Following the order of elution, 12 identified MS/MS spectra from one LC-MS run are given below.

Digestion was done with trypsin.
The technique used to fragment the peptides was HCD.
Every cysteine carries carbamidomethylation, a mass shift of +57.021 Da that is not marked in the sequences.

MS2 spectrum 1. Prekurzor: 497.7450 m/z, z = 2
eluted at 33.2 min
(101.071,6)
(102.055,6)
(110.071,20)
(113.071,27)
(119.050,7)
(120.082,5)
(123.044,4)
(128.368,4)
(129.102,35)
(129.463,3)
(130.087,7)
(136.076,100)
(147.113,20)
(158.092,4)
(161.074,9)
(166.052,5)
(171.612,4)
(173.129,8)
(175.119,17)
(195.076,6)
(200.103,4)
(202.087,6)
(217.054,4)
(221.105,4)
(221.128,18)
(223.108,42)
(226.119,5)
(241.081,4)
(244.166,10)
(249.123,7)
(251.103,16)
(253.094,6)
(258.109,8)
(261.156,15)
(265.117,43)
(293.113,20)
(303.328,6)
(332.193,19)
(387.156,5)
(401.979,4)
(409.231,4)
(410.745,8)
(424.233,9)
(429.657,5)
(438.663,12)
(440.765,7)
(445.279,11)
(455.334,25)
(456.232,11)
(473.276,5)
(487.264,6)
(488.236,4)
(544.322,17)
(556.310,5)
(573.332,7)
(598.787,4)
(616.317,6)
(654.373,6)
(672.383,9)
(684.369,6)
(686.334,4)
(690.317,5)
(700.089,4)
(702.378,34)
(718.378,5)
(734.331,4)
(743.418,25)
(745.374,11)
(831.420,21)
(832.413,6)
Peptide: YEEQIANK
Match confidence: very high
Explained peaks: [(101.071, "imm Q"), (102.055, "imm E"), (129.102, "y1-H2O+"), (130.087, "y1-NH3+"), (136.076, "imm Y"), (147.113, "y1+"), (261.156, "y2+"), (265.117, "a2+"), (293.113, "b2+"), (332.193, "y3+"), (445.279, "y4+"), (556.310, "y5-NH3+"), (573.332, "y5+"), (684.369, "y6-H2O+"), (702.378, "y6+"), (734.331, "b6+"), (831.420, "y7+")]

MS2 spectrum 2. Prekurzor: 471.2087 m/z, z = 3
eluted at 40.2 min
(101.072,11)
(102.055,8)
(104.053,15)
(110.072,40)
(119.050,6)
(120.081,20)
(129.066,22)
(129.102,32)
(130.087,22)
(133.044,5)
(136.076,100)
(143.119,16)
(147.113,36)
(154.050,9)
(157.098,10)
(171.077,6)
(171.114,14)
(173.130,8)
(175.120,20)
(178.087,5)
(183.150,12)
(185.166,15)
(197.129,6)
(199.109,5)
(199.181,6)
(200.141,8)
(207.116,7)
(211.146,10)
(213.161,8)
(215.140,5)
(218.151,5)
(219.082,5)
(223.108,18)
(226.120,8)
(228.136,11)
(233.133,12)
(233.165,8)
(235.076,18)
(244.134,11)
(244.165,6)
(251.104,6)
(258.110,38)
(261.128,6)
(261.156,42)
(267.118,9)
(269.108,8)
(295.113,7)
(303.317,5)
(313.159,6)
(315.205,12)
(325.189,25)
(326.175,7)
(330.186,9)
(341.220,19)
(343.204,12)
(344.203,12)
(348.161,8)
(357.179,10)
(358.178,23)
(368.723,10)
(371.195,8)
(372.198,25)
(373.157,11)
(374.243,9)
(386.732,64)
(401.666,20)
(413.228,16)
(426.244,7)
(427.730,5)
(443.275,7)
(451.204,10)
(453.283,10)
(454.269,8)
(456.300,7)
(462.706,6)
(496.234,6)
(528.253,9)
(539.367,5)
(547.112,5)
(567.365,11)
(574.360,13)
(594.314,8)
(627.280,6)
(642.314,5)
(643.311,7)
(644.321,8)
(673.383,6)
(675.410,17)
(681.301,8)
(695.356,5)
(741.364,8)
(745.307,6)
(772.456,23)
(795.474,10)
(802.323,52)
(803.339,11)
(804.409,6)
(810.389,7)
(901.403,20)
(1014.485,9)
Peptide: YSM(ox)LVGGCDTHR
Match confidence: very high
Explained peaks: [(104.053, "imm M"), (110.072, "imm H"), (133.044, "imm C(cam)"), (136.076, "imm Y"), (175.120, "y1+"), (207.116, "y3++"), (223.108, "a2+"), (251.104, "b2+"), (348.161, "internal SM(ox)L"), (373.157, "y6++"), (401.666, "y7++"), (413.228, "y3+"), (451.204, "y8++"), (528.253, "y4+"), (745.307, "y6+"), (802.323, "y7+"), (901.403, "y8+"), (1014.485, "y9+")]

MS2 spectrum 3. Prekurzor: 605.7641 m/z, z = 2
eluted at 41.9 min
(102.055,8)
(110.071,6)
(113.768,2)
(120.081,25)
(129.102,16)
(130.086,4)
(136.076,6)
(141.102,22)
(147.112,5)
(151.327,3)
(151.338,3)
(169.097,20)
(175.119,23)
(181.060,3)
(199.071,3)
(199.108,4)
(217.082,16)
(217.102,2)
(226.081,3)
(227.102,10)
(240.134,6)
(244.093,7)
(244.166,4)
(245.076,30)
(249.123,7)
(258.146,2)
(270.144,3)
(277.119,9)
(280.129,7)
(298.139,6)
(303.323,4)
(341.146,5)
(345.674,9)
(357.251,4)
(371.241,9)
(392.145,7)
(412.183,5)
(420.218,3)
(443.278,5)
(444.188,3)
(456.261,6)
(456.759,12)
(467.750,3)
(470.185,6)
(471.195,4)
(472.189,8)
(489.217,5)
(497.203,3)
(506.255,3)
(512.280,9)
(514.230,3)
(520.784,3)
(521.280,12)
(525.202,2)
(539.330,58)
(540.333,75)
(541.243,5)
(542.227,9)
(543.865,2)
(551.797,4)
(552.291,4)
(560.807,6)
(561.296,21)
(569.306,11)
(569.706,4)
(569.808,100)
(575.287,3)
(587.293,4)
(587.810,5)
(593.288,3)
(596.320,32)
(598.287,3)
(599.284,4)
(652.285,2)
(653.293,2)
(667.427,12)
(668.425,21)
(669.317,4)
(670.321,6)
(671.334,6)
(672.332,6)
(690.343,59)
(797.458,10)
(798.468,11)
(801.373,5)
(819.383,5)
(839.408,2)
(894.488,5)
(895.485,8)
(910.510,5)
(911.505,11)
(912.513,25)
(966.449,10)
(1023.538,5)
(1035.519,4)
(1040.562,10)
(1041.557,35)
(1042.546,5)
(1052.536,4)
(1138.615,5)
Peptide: DEFEPSSNSAK
Match confidence: very high
Explained peaks: [(102.055, "imm E"), (120.081, "imm F"), (129.102, "y1-H2O+"), (130.086, "y1-NH3+"), (147.112, "y1+"), (217.082, "a2+"), (245.076, "b2+"), (345.674, "y7++"), (392.145, "b3+"), (506.255, "y5+"), (593.288, "y6+"), (672.332, "y7-H2O+"), (690.343, "y7+"), (801.373, "y8-H2O+"), (819.383, "y8+"), (966.449, "y9+")]

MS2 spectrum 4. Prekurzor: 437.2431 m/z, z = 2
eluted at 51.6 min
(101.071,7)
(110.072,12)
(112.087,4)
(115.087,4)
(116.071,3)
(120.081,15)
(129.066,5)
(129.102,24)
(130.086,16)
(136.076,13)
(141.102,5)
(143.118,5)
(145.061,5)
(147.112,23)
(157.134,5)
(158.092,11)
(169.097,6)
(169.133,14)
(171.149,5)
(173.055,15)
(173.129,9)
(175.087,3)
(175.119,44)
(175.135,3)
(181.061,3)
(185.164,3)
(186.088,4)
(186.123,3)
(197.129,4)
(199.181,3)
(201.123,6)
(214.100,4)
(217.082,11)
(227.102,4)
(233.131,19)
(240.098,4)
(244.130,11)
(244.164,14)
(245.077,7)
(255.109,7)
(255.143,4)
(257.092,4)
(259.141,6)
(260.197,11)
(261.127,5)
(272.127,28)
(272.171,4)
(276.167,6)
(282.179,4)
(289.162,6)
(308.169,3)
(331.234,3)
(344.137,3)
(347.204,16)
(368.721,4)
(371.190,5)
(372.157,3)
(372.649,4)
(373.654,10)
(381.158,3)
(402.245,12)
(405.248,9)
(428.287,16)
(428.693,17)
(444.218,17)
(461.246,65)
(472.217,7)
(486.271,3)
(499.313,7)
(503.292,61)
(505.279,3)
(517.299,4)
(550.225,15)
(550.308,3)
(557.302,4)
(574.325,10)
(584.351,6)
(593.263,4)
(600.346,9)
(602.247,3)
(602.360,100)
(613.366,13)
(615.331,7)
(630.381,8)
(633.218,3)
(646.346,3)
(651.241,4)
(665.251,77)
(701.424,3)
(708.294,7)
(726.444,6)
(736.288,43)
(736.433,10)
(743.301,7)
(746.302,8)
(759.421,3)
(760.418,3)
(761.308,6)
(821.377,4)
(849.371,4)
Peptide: DGVVTINR
Match confidence: very high
Explained peaks: [(112.087, "imm R-NH3"), (145.061, "a2+"), (158.092, "y1-NH3+"), (173.055, "b2+"), (175.119, "y1+"), (244.130, "a3+"), (272.127, "b3+"), (289.162, "y2+"), (371.190, "b4+"), (402.245, "y3+"), (503.292, "y4+"), (584.351, "y5-H2O+"), (602.360, "y5+"), (701.424, "y6+")]

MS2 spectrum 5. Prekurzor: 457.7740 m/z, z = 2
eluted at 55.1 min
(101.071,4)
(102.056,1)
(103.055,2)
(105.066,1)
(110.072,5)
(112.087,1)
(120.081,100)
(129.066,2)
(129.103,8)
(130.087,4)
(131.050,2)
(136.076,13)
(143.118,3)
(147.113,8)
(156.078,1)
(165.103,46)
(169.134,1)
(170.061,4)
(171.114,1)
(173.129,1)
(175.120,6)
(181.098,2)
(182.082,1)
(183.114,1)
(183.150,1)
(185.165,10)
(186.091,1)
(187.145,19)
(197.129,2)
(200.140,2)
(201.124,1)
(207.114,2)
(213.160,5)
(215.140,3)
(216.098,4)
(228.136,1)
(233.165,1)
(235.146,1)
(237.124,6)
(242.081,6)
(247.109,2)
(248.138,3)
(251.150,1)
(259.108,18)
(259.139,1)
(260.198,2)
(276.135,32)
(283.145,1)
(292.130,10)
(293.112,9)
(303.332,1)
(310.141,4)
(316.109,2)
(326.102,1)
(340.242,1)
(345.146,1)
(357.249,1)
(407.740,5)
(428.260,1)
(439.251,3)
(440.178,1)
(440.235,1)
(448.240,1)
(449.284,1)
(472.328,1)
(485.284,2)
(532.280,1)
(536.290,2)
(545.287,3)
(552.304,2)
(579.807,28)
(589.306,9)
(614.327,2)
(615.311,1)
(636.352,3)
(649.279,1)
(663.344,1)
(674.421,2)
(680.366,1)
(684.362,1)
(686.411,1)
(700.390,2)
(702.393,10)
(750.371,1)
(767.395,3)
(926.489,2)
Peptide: LVIGGVSNR
Match confidence: high
Explained peaks: [(112.087, "imm R-NH3"), (175.120, "y1+"), (185.165, "a2+"), (213.160, "b2+"), (532.280, "y5+"), (589.306, "y6+"), (702.393, "y7+")]

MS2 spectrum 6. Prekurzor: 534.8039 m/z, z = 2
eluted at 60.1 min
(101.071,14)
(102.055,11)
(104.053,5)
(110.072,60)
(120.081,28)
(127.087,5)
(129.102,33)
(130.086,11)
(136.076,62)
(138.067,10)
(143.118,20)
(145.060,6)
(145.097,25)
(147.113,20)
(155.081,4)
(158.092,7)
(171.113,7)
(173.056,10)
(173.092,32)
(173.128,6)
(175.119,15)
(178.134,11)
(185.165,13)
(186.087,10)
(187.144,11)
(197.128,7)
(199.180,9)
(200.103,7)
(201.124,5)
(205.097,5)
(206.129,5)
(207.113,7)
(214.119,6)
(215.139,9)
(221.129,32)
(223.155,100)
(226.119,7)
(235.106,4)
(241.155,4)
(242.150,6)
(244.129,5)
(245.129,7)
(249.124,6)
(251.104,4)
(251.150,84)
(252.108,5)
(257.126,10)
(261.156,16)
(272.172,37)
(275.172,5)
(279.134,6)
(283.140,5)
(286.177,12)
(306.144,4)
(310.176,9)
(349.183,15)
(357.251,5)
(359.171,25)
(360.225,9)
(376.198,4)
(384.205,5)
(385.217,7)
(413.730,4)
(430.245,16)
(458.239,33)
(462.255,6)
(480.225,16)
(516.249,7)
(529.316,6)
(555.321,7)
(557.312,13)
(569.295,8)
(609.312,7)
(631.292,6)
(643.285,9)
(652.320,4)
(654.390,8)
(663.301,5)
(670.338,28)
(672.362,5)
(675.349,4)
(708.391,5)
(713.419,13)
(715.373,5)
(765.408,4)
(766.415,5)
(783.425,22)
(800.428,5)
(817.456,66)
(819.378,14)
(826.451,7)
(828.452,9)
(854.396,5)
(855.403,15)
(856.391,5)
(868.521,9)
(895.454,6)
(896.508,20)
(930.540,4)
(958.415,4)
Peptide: TALLTGTTYK
Match confidence: very high
Explained peaks: [(129.102, "y1-H2O+"), (130.086, "y1-NH3+"), (136.076, "imm Y"), (145.097, "a2+"), (147.113, "y1+"), (155.081, "b2-H2O+"), (173.092, "b2+"), (286.177, "b3+"), (310.176, "y2+"), (569.295, "y5+"), (670.338, "y6+"), (765.408, "y7-H2O+"), (783.425, "y7+"), (896.508, "y8+")]

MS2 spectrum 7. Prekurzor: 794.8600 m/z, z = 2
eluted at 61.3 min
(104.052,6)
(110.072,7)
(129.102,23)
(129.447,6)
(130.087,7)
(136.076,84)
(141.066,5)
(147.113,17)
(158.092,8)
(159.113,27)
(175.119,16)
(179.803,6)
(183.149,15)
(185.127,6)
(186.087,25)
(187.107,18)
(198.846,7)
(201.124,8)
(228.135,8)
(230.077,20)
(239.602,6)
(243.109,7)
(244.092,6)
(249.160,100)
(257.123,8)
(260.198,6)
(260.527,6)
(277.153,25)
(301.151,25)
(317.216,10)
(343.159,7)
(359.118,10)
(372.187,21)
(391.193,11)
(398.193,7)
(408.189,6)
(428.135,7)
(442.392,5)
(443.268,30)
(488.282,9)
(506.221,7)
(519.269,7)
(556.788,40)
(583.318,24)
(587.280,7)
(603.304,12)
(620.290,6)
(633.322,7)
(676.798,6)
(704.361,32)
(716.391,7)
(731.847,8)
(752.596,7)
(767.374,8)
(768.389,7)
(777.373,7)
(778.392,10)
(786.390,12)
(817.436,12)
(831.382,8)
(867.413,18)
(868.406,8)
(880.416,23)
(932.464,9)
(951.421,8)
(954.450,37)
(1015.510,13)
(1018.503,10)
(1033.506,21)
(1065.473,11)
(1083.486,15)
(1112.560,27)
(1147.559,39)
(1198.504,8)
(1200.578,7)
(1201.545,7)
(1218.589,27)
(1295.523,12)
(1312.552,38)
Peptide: YINDESYTDNNLK
Match confidence: very high
Explained peaks: [(129.102, "y1-H2O+"), (130.087, "y1-NH3+"), (136.076, "imm Y"), (147.113, "y1+"), (249.160, "a2+"), (260.198, "y2+"), (277.153, "b2+"), (343.159, "internal IND"), (359.118, "internal NDE"), (391.193, "b3+"), (488.282, "y4+"), (506.221, "b4+"), (603.304, "y5+"), (704.361, "y6+"), (867.413, "y7+"), (954.450, "y8+"), (1065.473, "y9-H2O+"), (1083.486, "y9+"), (1198.504, "y10+"), (1295.523, "y11-NH3+"), (1312.552, "y11+")]

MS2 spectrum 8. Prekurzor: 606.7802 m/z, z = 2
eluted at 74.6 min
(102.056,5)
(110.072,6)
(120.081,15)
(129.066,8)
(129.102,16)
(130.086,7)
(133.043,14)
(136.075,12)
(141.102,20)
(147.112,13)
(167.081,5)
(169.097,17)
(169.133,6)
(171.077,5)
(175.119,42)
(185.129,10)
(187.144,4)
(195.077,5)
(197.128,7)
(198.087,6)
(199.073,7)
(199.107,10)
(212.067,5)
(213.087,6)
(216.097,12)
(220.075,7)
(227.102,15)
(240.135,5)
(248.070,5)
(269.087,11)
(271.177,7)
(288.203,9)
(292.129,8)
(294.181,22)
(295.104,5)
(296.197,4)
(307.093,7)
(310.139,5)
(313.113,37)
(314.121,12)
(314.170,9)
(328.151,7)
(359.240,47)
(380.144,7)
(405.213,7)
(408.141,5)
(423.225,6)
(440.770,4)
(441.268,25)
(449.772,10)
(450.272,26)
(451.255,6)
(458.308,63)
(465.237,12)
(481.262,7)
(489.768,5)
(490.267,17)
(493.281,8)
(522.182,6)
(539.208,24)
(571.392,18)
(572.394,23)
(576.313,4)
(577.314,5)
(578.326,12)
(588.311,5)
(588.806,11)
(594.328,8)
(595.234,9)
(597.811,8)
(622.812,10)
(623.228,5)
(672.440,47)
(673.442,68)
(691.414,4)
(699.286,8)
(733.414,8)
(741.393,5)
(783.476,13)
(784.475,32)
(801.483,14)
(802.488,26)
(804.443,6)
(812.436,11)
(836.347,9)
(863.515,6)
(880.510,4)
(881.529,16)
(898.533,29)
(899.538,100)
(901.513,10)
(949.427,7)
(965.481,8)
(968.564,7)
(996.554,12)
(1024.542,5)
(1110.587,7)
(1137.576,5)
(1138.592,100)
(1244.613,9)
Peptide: CSCNILGNFK
Match confidence: high
Explained peaks: [(120.081, "imm F"), (129.102, "y1-H2O+"), (130.086, "y1-NH3+"), (133.043, "a1+"), (147.112, "y1+"), (220.075, "a2+"), (248.070, "b2+"), (294.181, "y2+"), (465.237, "y4+"), (578.326, "y5+"), (691.414, "y6+"), (965.481, "y8+")]

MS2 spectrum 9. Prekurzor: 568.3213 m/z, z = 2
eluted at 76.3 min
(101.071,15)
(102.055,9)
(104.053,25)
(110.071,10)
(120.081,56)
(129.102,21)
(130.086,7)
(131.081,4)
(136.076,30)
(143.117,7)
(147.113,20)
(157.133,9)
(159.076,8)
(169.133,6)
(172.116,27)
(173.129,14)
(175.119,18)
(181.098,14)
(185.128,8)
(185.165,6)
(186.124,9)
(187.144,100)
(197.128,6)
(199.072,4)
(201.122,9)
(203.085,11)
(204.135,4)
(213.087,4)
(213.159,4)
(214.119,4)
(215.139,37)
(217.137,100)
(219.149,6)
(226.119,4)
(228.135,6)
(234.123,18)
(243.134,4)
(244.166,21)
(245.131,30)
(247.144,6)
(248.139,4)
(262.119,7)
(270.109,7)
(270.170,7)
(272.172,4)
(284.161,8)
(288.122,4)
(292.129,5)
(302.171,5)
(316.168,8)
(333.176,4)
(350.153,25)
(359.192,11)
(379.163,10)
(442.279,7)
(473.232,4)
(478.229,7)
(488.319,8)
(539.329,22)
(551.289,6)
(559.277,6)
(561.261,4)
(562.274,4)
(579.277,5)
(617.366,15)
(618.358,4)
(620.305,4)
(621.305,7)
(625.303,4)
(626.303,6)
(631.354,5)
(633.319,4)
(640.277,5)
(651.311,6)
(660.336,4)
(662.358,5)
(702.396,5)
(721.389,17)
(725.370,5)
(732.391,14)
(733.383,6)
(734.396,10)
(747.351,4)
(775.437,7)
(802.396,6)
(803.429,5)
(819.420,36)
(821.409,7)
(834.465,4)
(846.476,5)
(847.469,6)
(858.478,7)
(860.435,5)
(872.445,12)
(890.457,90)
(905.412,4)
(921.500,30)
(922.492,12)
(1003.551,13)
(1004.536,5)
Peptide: TLSISYQVPK
Match confidence: very high
Explained peaks: [(101.071, "imm Q"), (129.102, "y1-H2O+"), (130.086, "y1-NH3+"), (136.076, "imm Y"), (147.113, "y1+"), (187.144, "a2+"), (197.128, "b2-H2O+"), (215.139, "b2+"), (244.166, "y2+"), (284.161, "b3-H2O+"), (302.171, "b3+"), (379.163, "internal SYQ"), (478.229, "internal SYQV"), (721.389, "y6+"), (834.465, "y7+"), (921.500, "y8+")]

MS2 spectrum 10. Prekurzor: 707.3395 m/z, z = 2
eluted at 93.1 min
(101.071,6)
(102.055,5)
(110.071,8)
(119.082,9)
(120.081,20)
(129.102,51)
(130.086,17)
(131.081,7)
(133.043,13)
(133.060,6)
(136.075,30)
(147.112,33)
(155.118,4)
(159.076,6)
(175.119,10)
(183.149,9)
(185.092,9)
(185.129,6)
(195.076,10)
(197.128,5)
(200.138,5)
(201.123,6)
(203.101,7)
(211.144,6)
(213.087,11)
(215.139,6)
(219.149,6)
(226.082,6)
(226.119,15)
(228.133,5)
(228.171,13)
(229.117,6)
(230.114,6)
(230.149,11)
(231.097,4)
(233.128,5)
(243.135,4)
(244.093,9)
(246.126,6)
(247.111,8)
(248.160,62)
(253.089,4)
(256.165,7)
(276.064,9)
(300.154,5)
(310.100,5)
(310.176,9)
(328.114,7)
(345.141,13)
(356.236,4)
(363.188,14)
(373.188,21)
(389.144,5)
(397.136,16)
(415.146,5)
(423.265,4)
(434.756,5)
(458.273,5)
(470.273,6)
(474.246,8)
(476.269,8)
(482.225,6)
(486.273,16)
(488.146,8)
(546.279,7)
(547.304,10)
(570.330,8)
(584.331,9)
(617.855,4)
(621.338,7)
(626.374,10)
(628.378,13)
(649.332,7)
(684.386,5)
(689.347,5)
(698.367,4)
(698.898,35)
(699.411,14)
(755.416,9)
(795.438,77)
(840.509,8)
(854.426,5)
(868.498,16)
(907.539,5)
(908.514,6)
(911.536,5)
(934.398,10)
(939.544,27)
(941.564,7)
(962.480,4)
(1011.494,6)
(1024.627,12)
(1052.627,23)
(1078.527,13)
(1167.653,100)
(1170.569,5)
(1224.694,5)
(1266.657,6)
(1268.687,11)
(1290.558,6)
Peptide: ETDCIPQFIYK
Match confidence: very high
Explained peaks: [(101.071, "imm Q"), (102.055, "a1+"), (120.081, "imm F"), (129.102, "y1-H2O+"), (130.086, "y1-NH3+"), (133.043, "imm C(cam)"), (136.075, "imm Y"), (147.112, "y1+"), (203.101, "a2+"), (213.087, "b2-H2O+"), (231.097, "b2+"), (310.176, "y2+"), (328.114, "b3-H2O+"), (373.188, "internal PQF"), (486.273, "internal IPQF"), (488.146, "b4-H2O+"), (570.330, "y4+"), (649.332, "internal PQFIY"), (795.438, "y6+"), (908.514, "y7+")]

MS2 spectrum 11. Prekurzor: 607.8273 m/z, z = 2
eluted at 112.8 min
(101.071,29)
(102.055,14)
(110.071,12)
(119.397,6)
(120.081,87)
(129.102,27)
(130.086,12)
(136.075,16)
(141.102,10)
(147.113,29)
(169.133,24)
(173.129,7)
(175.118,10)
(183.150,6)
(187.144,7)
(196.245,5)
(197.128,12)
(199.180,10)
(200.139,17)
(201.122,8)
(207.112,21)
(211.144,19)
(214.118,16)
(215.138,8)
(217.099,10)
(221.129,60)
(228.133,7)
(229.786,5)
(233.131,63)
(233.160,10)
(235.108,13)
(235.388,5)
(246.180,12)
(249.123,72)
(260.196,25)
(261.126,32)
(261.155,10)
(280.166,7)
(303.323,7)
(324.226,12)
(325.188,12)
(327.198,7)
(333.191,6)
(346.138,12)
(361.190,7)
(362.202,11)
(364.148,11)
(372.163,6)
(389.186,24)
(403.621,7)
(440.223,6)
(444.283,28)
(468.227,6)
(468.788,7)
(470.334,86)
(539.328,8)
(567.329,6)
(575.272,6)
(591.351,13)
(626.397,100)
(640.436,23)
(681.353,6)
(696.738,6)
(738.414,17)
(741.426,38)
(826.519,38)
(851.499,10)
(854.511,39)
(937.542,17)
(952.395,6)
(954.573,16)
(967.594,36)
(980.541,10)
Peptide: FSELFFPSIK
Match confidence: very high
Explained peaks: [(102.055, "imm E"), (120.081, "imm F"), (129.102, "y1-H2O+"), (130.086, "y1-NH3+"), (147.113, "y1+"), (207.112, "a2+"), (217.099, "b2-H2O+"), (235.108, "b2+"), (260.196, "y2+"), (346.138, "b3-H2O+"), (364.148, "b3+"), (444.283, "y4+"), (591.351, "y5+"), (738.414, "y6+"), (851.499, "y7+"), (980.541, "y8+")]

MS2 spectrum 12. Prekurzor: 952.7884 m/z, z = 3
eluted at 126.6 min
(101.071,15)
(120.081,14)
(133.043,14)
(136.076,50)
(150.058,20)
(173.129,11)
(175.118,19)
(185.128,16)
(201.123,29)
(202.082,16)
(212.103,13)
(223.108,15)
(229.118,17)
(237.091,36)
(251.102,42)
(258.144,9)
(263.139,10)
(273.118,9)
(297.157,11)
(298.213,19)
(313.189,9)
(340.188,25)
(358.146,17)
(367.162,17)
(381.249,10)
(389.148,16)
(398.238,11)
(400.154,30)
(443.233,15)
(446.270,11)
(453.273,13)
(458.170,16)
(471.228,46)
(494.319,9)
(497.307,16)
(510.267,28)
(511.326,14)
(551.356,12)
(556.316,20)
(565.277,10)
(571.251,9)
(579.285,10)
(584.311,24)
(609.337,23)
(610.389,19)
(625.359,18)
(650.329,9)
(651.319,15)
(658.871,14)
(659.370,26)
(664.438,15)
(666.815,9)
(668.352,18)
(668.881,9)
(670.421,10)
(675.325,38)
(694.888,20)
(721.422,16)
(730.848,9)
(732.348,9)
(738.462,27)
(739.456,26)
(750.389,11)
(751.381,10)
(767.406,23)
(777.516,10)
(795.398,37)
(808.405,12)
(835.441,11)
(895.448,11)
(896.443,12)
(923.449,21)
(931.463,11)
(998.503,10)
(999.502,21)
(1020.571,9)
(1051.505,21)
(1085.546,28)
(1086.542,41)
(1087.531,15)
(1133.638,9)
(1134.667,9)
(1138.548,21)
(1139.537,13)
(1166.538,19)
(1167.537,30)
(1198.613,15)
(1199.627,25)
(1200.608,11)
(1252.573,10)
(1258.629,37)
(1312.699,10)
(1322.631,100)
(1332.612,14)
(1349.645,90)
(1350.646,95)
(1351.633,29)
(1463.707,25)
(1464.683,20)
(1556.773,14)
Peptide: DLCSITGFDGISLQPNSGAQGEYTGLR
Match confidence: high
Explained peaks: [(101.071, "imm Q"), (120.081, "imm F"), (133.043, "imm C(cam)"), (136.076, "imm Y"), (175.118, "y1+"), (201.123, "a2+"), (229.118, "b2+"), (258.144, "internal GIS"), (389.148, "b3+"), (446.270, "y4+"), (458.170, "b4-H2O+"), (571.251, "b5-H2O+"), (609.337, "y5+"), (666.815, "y13-NH3++"), (675.325, "y13++"), (730.848, "y14-NH3++"), (795.398, "y7+"), (923.449, "y8+"), (1051.505, "y10+"), (1138.548, "y11+"), (1252.573, "y12+"), (1332.612, "y13-NH3+"), (1349.645, "y13+"), (1350.646, "y13+ isotope")]